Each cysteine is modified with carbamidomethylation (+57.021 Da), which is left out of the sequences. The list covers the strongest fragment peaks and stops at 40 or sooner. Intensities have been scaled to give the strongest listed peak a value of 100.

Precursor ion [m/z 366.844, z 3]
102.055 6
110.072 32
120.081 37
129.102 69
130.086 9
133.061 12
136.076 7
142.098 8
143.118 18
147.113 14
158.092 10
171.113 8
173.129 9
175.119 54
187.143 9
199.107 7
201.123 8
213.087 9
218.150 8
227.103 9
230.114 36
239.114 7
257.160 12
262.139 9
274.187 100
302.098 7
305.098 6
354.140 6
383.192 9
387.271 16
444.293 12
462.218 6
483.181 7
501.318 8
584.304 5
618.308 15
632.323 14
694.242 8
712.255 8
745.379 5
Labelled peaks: y1 (175.119), y2 (274.187), y3 (387.271), y4 (444.293), y5 (501.318), y7 (745.379), b3 (354.140), b4 (483.181), b7 (712.255), y1-17 (158.092), y2-17 (257.160), b7-18 (694.242), int(GI-28) (143.118), int(GI) (171.113), int(TH) (239.114), int(EDG) (302.098), imm E (102.055), imm H (110.072)
Sequence: DTHEDGGIVR 0.99
Formula: C44H71N15O18
Explained intensity: 51%
Backbone bonds with an ion: 7 of 9
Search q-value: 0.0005

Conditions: The enzyme used for digestion was trypsin. Which instrument? Q Exactive.